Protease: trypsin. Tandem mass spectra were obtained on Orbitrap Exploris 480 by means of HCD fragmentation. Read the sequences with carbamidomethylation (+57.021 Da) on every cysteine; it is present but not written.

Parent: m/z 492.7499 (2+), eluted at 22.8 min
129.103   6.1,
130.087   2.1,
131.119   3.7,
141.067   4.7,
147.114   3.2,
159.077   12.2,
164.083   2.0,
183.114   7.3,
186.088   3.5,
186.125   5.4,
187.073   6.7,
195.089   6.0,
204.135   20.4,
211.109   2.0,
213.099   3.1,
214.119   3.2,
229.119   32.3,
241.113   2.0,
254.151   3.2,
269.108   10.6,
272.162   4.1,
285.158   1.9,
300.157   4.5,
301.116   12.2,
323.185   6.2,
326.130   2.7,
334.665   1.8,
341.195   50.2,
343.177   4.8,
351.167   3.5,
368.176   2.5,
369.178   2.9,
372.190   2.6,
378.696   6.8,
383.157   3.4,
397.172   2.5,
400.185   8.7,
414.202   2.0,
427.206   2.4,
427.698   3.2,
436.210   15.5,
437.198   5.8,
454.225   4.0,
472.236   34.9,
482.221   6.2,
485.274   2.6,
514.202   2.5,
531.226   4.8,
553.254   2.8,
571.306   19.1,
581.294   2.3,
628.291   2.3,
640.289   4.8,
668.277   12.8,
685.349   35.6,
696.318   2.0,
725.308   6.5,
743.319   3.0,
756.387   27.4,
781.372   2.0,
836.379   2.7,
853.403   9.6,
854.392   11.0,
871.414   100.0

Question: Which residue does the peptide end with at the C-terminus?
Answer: Lysine [K].

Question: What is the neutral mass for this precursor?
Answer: Evaluating 2 × (m/z − 1.00728) gives 983.485 Da.

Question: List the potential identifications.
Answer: LN(+0.98)ANVMHGK
ID confidence: 99%

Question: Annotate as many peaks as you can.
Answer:
y1-18 129.10
y1-17 130.09
y1 147.11
int N(+0.98)A-28 159.08
int AN 186.09
y2-18 186.13
int N(+0.98)A 187.07
int HG 195.09
y2 204.14
b2-18 211.11
int NV 214.12
b2 229.12
int MH-28 241.11
int MH 269.11
a3 272.16
int ANV 285.16
b3 300.16
int N(+0.98)AN 301.12
y3-18 323.19
int MHG 326.13
y6-17^2 334.67
y3 341.20
y6^2 343.18
int VMH 368.18
y7^2 378.70
b4-17 397.17
int N(+0.98)ANV 400.19
b4 414.20
y8-17^2 427.70
y8^2 436.21
y4-18 454.23
y4 472.24
int NVMH 482.22
y5 571.31
y6 685.35
y7 756.39
b7 781.37
y8-17 854.39
y8 871.41

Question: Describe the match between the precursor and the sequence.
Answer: Calculated m/z: 492.7502; error: -0.6 ppm.

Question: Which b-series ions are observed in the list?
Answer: b2, b3, b4 and b7.

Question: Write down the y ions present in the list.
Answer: y1, y2, y3, y4, y5, y6, y7 and y8.

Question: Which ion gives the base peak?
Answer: At m/z 871.414 the ion is y8, which denotes the last 8 residues (NANVMHGK), charge 1+.